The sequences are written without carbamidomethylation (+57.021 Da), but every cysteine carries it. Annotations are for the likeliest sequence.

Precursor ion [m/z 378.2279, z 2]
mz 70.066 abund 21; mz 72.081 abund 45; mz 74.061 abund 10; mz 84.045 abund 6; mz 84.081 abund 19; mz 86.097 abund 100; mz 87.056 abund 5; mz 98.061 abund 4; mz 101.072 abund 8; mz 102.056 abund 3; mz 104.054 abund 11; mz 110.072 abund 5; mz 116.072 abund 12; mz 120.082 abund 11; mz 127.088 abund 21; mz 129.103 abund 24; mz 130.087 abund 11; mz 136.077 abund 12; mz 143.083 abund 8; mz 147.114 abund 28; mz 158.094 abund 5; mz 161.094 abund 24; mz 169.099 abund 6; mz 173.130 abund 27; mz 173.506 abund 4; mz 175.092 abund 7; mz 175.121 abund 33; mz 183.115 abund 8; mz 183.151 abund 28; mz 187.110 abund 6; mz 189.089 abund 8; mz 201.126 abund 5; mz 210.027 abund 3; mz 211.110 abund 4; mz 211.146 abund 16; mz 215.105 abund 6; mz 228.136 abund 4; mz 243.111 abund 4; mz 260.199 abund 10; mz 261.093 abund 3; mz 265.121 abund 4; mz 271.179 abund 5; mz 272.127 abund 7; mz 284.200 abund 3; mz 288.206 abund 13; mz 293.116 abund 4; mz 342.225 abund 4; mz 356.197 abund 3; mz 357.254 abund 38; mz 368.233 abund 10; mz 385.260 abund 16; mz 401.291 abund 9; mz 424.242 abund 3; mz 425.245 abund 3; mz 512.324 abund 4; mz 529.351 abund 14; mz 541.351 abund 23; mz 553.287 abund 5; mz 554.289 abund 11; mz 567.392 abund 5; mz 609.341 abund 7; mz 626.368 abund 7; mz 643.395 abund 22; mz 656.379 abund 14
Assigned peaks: y1 +R (175.121); y2 +L (288.206); y3 +P (385.260); y5 +GV (541.351); y5++ (271.179); y6 +N(deam) (656.379); b2 +VN(deam) (215.105); b3 +G (272.127); y1-NH3 (158.094); y3-NH3 (368.233); a2 (187.110); immonium P (70.066); immonium V (72.081); immonium L/I (86.097)
Interpretation: VN(deam)GVPLR
Confidence: secure
Modified residues: deamidation on N2
Intensity explained: 38%
Cleavages seen: 6 of 6
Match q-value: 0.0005
Order not shown by the fragments: none

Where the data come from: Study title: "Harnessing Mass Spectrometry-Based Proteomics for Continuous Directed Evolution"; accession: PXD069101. Source organism: Saccharomyces cerevisiae. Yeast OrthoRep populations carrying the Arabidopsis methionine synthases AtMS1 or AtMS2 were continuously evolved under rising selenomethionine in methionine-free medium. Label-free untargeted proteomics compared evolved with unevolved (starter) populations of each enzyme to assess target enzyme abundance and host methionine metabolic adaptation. Sample details: method: nano C18 LC, Orbitrap Fusion DDA, label-free. Digest: trypsin. The experiment used HCD for fragmentation.